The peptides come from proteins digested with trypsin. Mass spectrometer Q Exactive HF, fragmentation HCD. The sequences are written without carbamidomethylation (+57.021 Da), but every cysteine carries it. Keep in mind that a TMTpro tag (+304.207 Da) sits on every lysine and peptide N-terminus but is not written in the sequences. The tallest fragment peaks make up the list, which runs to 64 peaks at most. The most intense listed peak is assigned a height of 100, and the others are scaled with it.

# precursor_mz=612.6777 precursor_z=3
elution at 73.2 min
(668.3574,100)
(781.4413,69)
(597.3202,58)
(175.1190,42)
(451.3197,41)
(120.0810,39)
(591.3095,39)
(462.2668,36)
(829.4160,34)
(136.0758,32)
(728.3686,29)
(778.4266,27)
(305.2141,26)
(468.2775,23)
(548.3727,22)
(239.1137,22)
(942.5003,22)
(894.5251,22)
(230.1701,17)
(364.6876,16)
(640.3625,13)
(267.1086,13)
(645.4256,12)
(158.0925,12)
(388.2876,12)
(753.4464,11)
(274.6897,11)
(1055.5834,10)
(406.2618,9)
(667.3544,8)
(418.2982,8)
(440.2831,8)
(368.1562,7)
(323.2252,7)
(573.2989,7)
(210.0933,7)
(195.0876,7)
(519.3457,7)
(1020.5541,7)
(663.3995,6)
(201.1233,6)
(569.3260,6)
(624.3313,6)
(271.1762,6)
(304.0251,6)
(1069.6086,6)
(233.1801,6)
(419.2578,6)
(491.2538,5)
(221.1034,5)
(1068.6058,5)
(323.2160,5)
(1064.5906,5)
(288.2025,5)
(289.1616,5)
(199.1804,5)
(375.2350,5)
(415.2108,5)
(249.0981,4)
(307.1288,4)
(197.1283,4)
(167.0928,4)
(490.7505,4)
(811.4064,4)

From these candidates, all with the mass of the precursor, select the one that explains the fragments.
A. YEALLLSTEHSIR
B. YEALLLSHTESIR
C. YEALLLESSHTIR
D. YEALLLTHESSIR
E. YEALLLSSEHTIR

Select D (YEALLLTHESSIR). Matches among the b and y ions: 12 for A, 12 for B, 11 for C, 16 for D and 11 for E.

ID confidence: 99%
Fragment matches: imm Y (136.0758), y1-NH3 (158.0925), y1 (175.1190), internal SI (201.1233), internal TH-H2O (221.1034), internal TH (239.1137), internal HE-H2O (249.0981), internal HE (267.1086), y2-NH3 (271.1762), y2 (288.2025), cleaved tag (305.2141), y6²⁺ (364.6876), internal THE (368.1562), y3 (375.2350), y7²⁺ (415.2108), a1 (440.2831), y4 (462.2668), b1 (468.2775), a2 (569.3260), y5-H2O (573.2989), y5 (591.3095), b2 (597.3202), a3 (640.3625), b3 (668.3574), y6 (728.3686), a4 (753.4464), b4 (781.4413), y7-H2O (811.4064), y7 (829.4160), b5 (894.5251), y8 (942.5003), y9 (1055.5834)